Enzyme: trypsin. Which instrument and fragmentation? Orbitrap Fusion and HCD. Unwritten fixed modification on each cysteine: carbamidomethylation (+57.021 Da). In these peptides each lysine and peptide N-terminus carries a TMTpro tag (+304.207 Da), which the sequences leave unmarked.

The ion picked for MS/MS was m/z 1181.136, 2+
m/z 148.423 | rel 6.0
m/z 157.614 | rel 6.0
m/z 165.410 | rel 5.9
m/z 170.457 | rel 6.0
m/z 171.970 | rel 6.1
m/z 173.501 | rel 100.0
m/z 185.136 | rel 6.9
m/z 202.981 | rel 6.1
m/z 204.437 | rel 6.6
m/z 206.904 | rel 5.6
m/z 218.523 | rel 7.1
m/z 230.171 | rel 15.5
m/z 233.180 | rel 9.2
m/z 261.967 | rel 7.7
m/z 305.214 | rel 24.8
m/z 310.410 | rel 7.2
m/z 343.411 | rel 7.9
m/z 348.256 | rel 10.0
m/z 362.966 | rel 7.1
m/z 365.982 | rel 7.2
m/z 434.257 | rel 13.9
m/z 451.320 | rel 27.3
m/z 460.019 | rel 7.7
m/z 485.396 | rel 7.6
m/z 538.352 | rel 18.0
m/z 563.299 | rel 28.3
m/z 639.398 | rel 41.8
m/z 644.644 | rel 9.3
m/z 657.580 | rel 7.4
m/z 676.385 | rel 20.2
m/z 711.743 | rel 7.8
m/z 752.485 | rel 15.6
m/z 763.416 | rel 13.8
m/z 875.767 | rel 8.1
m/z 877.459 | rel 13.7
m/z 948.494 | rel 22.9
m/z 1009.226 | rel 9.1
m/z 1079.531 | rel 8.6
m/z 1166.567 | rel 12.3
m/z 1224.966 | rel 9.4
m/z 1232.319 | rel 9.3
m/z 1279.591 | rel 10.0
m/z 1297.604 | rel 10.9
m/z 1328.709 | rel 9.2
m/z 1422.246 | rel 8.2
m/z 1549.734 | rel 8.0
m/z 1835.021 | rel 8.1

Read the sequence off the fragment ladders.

Precursor at m/z 1181.136 and 2+, hence neutral mass 2360.257 Da.

y ladder, read from the C-terminal end, beginning with water plus a proton (19.018):
y1 451.320: +432.302 = K(+304.21)
y2 538.352: +87.032 = S
y3 639.398: +101.046 = T
y4 752.485: +113.087 = L/I
Step from the final y ion to the whole peptide (MH+): 1608.78 = an open gap

b-ion series, N-terminus onward, starting at 1.007 (a proton):
b1 434.257: +433.250 = E with the terminal +304.21
b2 563.299: +129.042 = E
b3 676.385: +113.086 = L/I
b4 763.416: +87.031 = S
b5 877.459: +114.043 = N
b6 948.494: +71.035 = A
b7 1079.531: +131.037 = M
b8 1166.567: +87.036 = S
b9 1297.604: +131.037 = M

Between the cleavages of b 1297.604 and y 752.485, by the precursor mass: 312.18 = possibly R + R

Putting the steps together: EELSNAMSM(312.18 Da)LTSK. This is not a full sequence. Mass does not tell L from I, so L stands for either.

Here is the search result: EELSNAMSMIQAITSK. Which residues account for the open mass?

Gap 312.18 -> IQA (312.180)
Its calculated mass is 2360.258 Da, and the precursor gives 2360.257.

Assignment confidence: high
Peak assignments: 305.21 [intact tag], 434.26 [b(1)], 451.32 [y(1)], 538.35 [y(2)], 563.30 [b(2)], 639.40 [y(3)], 676.39 [b(3)], 752.49 [y(4)], 763.42 [b(4)], 877.46 [b(5)], 948.49 [b(6)], 1079.53 [b(7)], 1166.57 [b(8)], 1279.59 [b(9)-H2O], 1297.60 [b(9)]